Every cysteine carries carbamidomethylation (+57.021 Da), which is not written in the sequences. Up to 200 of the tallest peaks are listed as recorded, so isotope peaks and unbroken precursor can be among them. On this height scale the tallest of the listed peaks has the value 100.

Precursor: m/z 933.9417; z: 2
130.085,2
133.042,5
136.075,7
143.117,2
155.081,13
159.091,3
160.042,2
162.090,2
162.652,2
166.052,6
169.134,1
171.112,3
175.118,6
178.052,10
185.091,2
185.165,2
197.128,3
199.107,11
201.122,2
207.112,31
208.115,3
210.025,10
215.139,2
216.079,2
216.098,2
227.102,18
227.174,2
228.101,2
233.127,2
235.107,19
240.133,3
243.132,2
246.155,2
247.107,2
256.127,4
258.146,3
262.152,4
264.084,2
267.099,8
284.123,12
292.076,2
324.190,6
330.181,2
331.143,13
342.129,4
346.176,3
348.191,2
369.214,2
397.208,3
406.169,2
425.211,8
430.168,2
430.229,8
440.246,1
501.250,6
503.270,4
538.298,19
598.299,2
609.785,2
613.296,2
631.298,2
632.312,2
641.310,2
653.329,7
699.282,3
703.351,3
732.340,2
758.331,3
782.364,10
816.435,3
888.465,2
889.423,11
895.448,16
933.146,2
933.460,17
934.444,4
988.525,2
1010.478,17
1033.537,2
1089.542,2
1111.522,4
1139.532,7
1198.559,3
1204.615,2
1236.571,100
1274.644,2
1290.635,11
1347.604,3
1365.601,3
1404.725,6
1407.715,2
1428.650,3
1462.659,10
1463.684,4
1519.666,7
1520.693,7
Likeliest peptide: SFLGPEPEDLEDLYSR
Certainty: 0.99
Formula: C83H123N19O30; Theoretical neutral mass: 1865.8683 Da; Precursor mass error: +0.3 ppm; Source protein: 26S proteasome regulatory subunit 6B (Psmc4, P54775); Location: 28-43; Taxon: Mus musculus; Observed mass: 1865.869 Da
Assigned peaks: {"175.118": "y1", "262.152": "y2", "425.211": "y3", "538.298": "y4", "653.329": "y5", "782.364": "y6", "895.448": "y7", "1010.478": "y8", "1139.532": "y9", "1236.571": "y10", "1365.601": "y11", "1462.659": "y12", "1519.666": "y13", "235.107": "b2", "348.191": "b3", "631.298": "b6", "609.785": "y10-H2O^2", "1347.604": "y11-H2O", "330.181": "b3-H2O", "613.296": "b6-H2O", "207.112": "a2", "143.117": "int. LG-CO", "155.081": "int. GP", "171.112": "int. LG", "199.107": "int. PE-CO", "215.139": "int. LE-CO", "227.102": "int. PE", "243.132": "int. LE", "284.123": "int. GPE", "342.129": "int. PED", "397.208": "int. LGPE", "699.282": "int. PEDLED", "136.075": "immonium Y", "208.115": "a2 M+1"}

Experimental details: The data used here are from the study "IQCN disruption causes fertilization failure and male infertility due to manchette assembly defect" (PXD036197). Material from Mus musculus was analysed. The sample: strain: C57BL/6J; material: testis; time: 8 weeks of age; extract: calmodulin immunoprecipitation eluate. The digesting enzyme was trypsin. For these measurements the instrument was Q Exactive HF. The software merged each recognised isotope cluster into one peak at charge 1.